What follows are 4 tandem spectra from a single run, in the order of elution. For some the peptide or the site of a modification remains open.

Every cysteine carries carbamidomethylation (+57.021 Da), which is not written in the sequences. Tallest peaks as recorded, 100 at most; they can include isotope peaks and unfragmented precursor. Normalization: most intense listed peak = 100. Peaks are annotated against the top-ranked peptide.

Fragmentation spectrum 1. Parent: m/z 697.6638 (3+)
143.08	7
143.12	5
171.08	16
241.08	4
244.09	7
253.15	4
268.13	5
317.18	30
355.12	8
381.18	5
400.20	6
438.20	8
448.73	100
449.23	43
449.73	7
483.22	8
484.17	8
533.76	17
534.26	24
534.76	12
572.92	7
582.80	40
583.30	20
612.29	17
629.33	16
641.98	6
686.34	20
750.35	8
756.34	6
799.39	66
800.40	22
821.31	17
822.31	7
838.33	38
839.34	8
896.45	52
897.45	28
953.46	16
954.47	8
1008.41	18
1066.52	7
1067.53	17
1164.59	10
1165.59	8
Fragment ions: none made
Candidates: unidentified
Observed mass: 2089.970 Da

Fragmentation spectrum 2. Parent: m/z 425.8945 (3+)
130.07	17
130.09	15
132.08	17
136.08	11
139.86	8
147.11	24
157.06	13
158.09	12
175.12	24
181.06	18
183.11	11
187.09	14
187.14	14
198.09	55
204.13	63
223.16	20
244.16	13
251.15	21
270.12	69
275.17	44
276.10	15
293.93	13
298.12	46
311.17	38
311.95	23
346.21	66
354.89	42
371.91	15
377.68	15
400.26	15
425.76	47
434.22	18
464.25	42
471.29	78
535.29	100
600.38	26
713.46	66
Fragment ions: none made
Candidates: no peptide assigned
Observed mass: 1274.662 Da

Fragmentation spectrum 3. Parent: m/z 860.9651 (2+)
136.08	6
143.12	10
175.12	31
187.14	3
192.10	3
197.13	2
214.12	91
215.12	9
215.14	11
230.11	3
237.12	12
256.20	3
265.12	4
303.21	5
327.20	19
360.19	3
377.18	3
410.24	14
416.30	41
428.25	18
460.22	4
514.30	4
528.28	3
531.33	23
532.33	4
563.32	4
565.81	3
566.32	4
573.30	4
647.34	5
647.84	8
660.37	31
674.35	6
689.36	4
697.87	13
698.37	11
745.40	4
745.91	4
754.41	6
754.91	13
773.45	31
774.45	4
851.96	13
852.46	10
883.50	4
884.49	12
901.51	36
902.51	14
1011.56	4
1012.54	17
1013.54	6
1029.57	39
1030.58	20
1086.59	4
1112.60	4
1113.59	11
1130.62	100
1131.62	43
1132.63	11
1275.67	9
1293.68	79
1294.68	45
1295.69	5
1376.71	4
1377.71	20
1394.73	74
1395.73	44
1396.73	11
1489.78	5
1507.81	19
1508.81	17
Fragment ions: none made
Candidates: none found
Observed mass: 1719.916 Da

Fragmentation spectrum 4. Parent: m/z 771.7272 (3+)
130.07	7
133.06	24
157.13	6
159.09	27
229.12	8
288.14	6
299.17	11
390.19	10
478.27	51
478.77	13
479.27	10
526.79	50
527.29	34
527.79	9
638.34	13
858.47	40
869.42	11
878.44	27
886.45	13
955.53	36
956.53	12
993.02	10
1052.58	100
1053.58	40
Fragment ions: none made
Candidates: no reliable match
Observed mass: 2312.160 Da

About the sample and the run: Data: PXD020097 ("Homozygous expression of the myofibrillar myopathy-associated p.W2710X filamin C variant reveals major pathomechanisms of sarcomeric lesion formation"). The sample derives from Mus musculus. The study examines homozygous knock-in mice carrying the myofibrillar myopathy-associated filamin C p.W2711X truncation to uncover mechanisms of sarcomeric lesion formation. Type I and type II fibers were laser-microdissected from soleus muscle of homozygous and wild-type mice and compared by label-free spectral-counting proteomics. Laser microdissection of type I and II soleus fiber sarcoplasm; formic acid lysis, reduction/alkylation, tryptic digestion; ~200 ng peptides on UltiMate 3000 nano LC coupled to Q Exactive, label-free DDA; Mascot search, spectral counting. Experimental condition: material: soleus muscle fiber sarcoplasm, laser-microdissected; extract: tryptic digest. Proteolytic enzyme: trypsin. Mass spectrometer used: Q Exactive.